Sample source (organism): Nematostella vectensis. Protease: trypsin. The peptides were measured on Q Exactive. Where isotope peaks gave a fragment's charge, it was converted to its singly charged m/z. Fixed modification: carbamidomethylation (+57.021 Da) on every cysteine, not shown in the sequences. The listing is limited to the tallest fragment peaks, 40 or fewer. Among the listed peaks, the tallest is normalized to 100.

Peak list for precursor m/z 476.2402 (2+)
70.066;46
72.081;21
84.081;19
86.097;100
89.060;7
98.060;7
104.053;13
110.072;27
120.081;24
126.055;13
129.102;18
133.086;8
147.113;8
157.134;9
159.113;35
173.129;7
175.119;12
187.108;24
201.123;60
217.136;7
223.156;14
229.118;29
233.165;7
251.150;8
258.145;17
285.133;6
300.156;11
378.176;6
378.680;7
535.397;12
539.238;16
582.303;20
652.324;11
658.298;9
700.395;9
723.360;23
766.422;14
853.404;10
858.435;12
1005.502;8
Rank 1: DLALCGFR
Match probability: 98%
Modifications: only the fixed ones; Elemental formula: C41H66N12O12S; Precursor error: +1.5 ppm; Backbone bonds with an ion: 4 of 7; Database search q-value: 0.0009; Source protein: NEDD8-activating enzyme E1 catalytic subunit (NEMVEDRAFT_v1g103714, A7S3Z1); Location: 59-66; Protein's organism: Nematostella vectensis
Peak assignments:
86.097	L/I immonium
120.081	F immonium
175.119	y1
201.123	a2
229.118	b2
300.156	b3
539.238	y4
652.324	y5
723.360	y6